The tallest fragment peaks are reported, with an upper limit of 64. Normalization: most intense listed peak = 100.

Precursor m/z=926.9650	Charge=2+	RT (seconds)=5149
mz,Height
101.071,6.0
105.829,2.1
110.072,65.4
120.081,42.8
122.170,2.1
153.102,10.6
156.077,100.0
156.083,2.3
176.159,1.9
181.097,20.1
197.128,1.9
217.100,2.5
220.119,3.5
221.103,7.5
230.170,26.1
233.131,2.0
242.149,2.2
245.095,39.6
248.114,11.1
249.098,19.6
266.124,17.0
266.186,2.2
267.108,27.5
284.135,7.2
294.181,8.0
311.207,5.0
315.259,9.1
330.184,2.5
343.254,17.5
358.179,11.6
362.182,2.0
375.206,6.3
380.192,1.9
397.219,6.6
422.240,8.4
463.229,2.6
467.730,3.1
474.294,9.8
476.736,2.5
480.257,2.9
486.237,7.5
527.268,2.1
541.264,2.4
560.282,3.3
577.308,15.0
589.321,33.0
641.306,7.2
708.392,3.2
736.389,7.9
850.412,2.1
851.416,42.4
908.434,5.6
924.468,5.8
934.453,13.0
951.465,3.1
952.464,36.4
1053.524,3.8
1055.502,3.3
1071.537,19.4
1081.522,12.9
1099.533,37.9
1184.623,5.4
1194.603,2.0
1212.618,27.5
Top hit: [TMT6plex]-LMDFDTFLPM[Oxidation]LQH
Estimated confidence: fair
Could also be: [TMT6plex]-LMDFDTFLP[Oxidation]MLQH [speculative]
These differ only in where the modification sits.
Source protein: Myosin light chain 3 (MYL3, A0A5F9C659) | Location: 177-189 | Species: Oryctolagus cuniculus | Neutral mass: 1851.915 Da
Fragment annotation for the first candidate: 101.071: imm. Q, 110.072: imm. H, 120.081: imm. F, 156.077: y1, 217.100: int PM[Oxidation]-CO, 230.170: intact tag, 242.149: int LQ, 245.095: int PM[Oxidation], 266.124: y2-H2O, 267.108: y2-NH3, 284.135: y2, 315.259: a1, 343.254: b1, 358.179: int LPM[Oxidation], 380.192: y3-NH3, 397.219: y3, 474.294: b2, 480.257: y4-CH4SO, 486.237: int PM[Oxidation]LQ, 577.308: y5-CH4SO, 589.321: b3, 641.306: y5, 708.392: a4, 736.389: b4, 851.416: b5, 924.468: a6, 934.453: b6-H2O, 952.464: b6, 1071.537: a7, 1081.522: b7-H2O, 1099.533: b7, 1184.623: a8, 1194.603: b8-H2O, 1212.618: b8

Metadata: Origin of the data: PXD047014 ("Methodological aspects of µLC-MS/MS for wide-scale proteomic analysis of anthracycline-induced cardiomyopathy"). Organism: Oryctolagus cuniculus. LV myocardium lysed in SDC/urea, TCEP/MMTS, acetone precipitation, Lys-C/trypsin digestion, TMT 10-plex labelling and pooling, high-pH reversed-phase fractionation, microflow (HALO C18, 1 mm) or nanoflow LC on Q Exactive Plus, positive mode MS2. The proteins had been digested by trypsin. Fragmentation | HCD.